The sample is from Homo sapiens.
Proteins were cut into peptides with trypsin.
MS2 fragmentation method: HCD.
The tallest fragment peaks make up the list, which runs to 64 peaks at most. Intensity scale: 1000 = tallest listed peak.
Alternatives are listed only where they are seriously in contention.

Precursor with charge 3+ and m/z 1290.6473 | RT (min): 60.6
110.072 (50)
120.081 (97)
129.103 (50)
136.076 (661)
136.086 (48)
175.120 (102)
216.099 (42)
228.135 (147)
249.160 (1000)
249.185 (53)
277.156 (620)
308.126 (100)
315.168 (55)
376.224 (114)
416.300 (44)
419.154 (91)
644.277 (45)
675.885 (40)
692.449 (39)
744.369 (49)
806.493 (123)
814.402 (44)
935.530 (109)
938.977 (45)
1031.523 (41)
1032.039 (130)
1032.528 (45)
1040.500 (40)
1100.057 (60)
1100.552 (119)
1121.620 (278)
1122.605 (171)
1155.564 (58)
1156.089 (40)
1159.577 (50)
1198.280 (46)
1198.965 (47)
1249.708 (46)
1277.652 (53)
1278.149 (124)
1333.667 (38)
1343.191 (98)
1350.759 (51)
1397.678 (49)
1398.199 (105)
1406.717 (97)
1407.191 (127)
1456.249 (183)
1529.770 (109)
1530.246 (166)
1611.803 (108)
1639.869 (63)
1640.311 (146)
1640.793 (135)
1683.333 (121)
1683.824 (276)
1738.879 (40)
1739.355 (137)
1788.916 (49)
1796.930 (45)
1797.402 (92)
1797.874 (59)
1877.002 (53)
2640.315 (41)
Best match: YIVQSGYFVEENLQHWSYFQ[+0.9840]TKWENYLKLR [uncertain, 50%] or YIVQSGYFVEENLQHWSYFQTKWENYLKLR at M+1 [outside chance, 25%] or YIVQSGYFVEEN[+0.9840]LQHWSYFQTKWENYLKLR [outside chance, 15%] or YIVQSGYFVEENLQ[+0.9840]HWSYFQTKWENYLKLR [outside chance, 10%]
From protein: ADP-ribosylhydrolase ARH1 (ADPRH, P54922)
Location: 205-234
Neutral mass: 3868.920 Da
Fragment annotation, taking the likeliest candidate:
110.072 (50) [H immonium]
120.081 (97) [F immonium]
129.103 (50) [n/a]
136.076 (661) [Y immonium]
136.086 (48) [n/a]
175.120 (102) [y1]
216.099 (42) [internal QS]
228.135 (147) [internal VQ]
249.160 (1000) [a2]
249.185 (53) [n/a]
277.156 (620) [b2]
308.126 (100) [internal SGY]
315.168 (55) [internal VQS]
376.224 (114) [b3]
416.300 (44) [y3]
419.154 (91) [n/a]
644.277 (45) [n/a]
675.885 (40) [y10^2]
692.449 (39) [y5]
744.369 (49) [n/a]
806.493 (123) [y6]
814.402 (44) [n/a]
935.530 (109) [y7]
938.977 (45) [y14^2]
1031.523 (41) [n/a]
1032.039 (130) [y15^2]
1032.528 (45) [n/a]
1040.500 (40) [b9-NH3]
1100.057 (60) [n/a]
1100.552 (119) [y16^2]
1121.620 (278) [y8]
1122.605 (171) [n/a]
1155.564 (58) [y17-H2O^2]
1156.089 (40) [y17-NH3^2]
1159.577 (50) [n/a]
1198.280 (46) [n/a]
1198.965 (47) [n/a]
1249.708 (46) [y9]
1277.652 (53) [n/a]
1278.149 (124) [y19^2]
1333.667 (38) [y20-H2O^2]
1343.191 (98) [n/a]
1350.759 (51) [y10]
1397.678 (49) [n/a]
1398.199 (105) [y21-H2O^2]
1406.717 (97) [n/a]
1407.191 (127) [y21^2]
1456.249 (183) [n/a]
1529.770 (109) [n/a]
1530.246 (166) [y23^2]
1611.803 (108) [y24^2]
1639.869 (63) [n/a]
1640.311 (146) [y25^2]
1640.793 (135) [n/a]
1683.333 (121) [n/a]
1683.824 (276) [y26^2]
1738.879 (40) [n/a]
1739.355 (137) [y27-NH3^2]
1788.916 (49) [n/a]
1796.930 (45) [n/a]
1797.402 (92) [y28^2]
1797.874 (59) [n/a]
1877.002 (53) [n/a]
2640.315 (41) [n/a]